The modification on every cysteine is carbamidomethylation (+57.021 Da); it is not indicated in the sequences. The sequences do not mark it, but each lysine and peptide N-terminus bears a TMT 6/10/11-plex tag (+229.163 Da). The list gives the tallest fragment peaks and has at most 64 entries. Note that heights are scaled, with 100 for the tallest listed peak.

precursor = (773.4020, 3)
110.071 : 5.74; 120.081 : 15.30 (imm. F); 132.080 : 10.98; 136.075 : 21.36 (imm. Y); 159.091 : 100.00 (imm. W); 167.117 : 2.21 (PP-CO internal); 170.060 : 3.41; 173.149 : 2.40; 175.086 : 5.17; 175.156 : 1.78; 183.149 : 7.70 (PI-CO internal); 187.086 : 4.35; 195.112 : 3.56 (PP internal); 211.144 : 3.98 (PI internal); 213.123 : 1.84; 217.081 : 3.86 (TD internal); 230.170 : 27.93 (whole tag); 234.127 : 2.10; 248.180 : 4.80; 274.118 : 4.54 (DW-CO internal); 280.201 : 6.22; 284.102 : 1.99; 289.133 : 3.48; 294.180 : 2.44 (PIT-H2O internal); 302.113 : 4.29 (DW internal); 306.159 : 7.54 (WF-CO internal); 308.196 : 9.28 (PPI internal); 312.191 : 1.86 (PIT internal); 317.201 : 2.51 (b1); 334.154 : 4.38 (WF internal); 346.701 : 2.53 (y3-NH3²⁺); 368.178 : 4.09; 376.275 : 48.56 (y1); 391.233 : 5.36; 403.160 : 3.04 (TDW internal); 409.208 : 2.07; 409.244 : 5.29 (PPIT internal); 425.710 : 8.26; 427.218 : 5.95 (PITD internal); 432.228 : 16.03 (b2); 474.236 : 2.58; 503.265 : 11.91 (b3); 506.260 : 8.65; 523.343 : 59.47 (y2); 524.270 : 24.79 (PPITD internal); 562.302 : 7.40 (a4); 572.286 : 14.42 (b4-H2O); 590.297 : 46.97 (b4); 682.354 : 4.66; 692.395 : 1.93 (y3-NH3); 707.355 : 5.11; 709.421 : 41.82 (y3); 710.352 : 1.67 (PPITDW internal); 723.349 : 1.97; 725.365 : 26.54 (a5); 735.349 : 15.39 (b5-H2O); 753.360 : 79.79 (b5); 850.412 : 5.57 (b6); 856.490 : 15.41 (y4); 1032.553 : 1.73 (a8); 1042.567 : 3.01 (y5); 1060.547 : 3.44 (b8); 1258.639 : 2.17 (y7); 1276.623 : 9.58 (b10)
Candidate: SDASYPPITDWFWFK (firm)
Mods: only the fixed ones | Chemical formula: C108[13C]8H158N20[15N]2O28 | Theoretical neutral mass: 2317.1825 Da | Mass error: +0.7 ppm | Precursor neutral mass: 2317.184 Da | Stretches of unproven order: P7-I8, T9-D10

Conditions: The sample under study is from Mus musculus. Sample details: material: primary lung fibroblasts; tmt channels: control, hypoosmotic, hyperosmotic, low temperature, high temperature (duplicates) mixed in one run. The digestion used trypsin. Instrument = Q Exactive; fragmentation = HCD.